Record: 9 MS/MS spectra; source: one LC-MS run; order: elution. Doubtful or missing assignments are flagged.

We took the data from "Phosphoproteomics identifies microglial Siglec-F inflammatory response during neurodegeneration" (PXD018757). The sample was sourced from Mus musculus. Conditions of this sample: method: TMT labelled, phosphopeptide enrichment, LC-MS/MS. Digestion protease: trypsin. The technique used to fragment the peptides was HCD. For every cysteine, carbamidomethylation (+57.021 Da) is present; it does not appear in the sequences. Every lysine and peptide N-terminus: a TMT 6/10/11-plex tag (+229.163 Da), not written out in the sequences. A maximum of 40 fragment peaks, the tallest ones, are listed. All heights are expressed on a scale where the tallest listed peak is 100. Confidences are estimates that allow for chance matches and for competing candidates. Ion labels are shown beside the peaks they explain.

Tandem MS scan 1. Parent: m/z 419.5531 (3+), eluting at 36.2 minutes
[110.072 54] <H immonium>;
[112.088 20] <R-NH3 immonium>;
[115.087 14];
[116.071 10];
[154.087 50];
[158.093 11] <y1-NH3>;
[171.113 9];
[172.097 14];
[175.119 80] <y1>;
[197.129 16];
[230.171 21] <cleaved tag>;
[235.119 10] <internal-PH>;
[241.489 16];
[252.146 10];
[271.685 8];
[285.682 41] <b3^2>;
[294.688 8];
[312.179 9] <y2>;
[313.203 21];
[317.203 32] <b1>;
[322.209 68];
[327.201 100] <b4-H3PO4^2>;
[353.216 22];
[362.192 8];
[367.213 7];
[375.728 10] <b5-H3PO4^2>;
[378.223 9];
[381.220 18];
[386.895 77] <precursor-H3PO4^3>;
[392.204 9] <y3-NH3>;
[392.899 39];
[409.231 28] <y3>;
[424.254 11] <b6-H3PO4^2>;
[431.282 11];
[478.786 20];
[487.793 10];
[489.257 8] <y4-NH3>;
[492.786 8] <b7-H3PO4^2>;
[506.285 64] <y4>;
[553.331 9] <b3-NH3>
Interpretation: SPRT(ph)PPHR (99%)
Modifications: phosphorylation on T4
Organism: Mus musculus
Observed mass: 1255.637 Da

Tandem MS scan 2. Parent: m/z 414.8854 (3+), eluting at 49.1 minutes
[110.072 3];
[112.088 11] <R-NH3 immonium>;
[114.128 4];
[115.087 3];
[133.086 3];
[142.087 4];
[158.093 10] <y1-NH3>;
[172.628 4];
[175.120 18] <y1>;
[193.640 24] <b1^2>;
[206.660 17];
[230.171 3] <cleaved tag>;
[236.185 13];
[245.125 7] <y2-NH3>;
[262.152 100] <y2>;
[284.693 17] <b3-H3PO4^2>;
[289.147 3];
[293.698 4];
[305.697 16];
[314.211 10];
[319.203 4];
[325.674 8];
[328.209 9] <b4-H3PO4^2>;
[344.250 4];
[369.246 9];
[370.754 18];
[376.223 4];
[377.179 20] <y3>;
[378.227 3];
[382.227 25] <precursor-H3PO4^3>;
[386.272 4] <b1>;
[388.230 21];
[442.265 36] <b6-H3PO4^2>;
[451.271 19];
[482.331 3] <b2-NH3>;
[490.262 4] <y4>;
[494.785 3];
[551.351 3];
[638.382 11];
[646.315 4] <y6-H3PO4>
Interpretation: RIS(ph)SLDSR (65%) or RISS(ph)LDSR (35%)
Organism: Mus musculus
Observed mass: 1241.634 Da

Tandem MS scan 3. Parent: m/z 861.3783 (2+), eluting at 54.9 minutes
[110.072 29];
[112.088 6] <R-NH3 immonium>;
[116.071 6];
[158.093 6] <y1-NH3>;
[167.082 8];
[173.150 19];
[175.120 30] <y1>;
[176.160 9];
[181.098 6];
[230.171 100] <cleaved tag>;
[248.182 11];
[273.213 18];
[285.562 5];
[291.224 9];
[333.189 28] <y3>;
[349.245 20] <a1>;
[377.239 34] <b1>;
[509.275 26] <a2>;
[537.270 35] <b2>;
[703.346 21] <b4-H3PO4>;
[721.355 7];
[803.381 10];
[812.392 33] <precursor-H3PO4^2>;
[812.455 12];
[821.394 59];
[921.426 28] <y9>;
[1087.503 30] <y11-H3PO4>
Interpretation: FCPS(ph)PSTSSEGTR (55%) or FCPSPS(ph)TSSEGTR (10%) or FCPSPSTS(ph)SEGTR (10%) or FCPSPSTSS(ph)EGTR (5%)
Organism: Mus musculus
Observed mass: 1720.742 Da

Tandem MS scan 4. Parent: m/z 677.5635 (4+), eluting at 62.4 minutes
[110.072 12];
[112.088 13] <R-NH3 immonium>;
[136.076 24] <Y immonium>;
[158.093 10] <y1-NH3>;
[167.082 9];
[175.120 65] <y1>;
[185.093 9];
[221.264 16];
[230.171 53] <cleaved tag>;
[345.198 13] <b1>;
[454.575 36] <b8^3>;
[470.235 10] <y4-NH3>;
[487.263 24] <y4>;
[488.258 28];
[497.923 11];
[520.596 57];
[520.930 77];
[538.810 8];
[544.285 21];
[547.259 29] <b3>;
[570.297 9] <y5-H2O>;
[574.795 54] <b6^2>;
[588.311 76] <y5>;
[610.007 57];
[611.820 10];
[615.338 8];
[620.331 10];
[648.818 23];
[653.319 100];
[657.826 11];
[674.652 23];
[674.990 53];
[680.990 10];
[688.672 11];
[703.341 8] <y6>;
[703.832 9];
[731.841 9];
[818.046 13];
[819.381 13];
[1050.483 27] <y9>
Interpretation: DSDKEDGRES(ph)PSYDTPSQR (95%)
Modifications: phosphorylation on S10
Organism: Mus musculus
Observed mass: 2706.225 Da

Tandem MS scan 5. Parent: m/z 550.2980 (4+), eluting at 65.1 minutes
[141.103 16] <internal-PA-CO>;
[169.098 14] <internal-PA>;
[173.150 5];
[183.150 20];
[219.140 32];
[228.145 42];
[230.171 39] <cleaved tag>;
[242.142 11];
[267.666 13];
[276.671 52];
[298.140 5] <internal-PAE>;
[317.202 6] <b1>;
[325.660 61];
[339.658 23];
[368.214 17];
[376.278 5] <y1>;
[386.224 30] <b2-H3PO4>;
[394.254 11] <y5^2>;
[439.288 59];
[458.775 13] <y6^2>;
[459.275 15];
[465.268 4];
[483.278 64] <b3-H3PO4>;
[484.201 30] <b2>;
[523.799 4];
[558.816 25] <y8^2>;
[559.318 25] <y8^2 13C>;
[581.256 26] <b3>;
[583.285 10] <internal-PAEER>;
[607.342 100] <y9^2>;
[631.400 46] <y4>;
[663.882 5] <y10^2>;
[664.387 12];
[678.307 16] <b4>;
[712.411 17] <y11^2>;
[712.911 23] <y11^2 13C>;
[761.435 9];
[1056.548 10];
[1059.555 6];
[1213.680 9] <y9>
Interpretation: SS(ph)PPPPLPAEERPGTK (98%)
Modifications: phosphorylation on S2
Organism: Mus musculus
Observed mass: 2197.163 Da

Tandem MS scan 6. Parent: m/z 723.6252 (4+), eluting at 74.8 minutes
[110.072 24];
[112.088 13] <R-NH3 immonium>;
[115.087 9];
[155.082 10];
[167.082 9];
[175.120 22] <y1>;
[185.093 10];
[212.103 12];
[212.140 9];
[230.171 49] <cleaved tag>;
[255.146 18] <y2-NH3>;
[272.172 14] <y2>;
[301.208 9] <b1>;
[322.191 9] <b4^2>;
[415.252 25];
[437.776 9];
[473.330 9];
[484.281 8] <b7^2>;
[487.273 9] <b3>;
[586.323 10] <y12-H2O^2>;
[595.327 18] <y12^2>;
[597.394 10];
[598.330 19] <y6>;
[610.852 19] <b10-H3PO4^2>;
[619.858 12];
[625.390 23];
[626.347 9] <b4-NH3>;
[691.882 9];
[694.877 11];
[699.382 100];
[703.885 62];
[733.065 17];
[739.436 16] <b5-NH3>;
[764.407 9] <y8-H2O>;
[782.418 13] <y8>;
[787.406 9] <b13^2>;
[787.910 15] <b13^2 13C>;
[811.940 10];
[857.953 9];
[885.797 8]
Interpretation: AADRLPNLAS(ph)PSAEGPPRPSPGTAPR (80%) or AADRLPNLASPS(ph)AEGPPRPSPGTAPR (5%)
Organism: Mus musculus
Observed mass: 2890.472 Da

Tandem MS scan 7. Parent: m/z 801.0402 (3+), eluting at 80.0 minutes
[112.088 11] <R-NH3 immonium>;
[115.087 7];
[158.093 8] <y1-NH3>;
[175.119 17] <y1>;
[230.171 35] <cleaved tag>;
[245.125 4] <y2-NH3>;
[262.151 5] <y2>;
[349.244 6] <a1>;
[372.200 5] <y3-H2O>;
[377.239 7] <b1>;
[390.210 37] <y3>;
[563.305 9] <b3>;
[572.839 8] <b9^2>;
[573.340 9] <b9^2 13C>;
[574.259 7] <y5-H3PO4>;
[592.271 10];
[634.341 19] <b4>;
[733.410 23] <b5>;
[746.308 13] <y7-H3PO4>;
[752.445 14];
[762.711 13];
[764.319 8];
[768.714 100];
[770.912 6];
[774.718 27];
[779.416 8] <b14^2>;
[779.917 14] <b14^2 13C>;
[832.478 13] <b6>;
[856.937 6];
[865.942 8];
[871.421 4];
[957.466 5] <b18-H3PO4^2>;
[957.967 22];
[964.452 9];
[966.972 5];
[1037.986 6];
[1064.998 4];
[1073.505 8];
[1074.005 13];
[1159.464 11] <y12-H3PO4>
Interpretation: FGEAVVVGRPGSGDGDS(ph)DQSR (55%) or FGEAVVVGRPGS(ph)GDGDSDQSR (40%)
Organism: Mus musculus
Observed mass: 2400.099 Da

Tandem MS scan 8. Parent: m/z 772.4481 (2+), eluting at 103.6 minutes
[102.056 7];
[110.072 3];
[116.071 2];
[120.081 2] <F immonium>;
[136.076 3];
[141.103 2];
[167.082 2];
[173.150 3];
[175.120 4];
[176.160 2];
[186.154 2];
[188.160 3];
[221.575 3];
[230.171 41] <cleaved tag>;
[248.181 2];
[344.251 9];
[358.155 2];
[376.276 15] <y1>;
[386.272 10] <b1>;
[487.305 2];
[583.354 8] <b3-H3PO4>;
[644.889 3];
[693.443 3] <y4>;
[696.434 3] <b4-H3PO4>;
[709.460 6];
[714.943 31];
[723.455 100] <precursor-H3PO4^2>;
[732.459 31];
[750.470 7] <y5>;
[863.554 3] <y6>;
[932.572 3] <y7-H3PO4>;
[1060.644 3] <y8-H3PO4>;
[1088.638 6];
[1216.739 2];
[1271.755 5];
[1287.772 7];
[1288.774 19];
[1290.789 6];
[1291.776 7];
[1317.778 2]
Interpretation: RQS(ph)LGGFLK (99%)
Modifications: phosphorylation on S3
Organism: Mus musculus
Observed mass: 1542.882 Da

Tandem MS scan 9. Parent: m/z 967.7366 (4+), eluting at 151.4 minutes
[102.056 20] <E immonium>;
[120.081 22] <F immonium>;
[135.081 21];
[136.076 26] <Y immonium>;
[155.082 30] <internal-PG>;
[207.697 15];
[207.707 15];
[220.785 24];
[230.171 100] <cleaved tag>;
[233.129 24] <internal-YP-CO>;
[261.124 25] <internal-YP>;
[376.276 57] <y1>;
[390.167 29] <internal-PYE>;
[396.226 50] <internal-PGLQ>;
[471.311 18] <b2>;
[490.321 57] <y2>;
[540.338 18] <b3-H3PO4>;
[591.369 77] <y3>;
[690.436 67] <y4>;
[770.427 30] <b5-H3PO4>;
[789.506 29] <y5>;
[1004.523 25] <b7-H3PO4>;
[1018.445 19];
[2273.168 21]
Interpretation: LQS(ph)TEFSPSGSEAGSPGLQIYPYEMLVVTNK (50%) or LQSTEFS(ph)PSGSEAGSPGLQIYPYEMLVVTNK (20%) or LQST(ph)EFSPSGSEAGSPGLQIYPYEMLVVTNK (10%)
Organism: Mus musculus
Observed mass: 3866.917 Da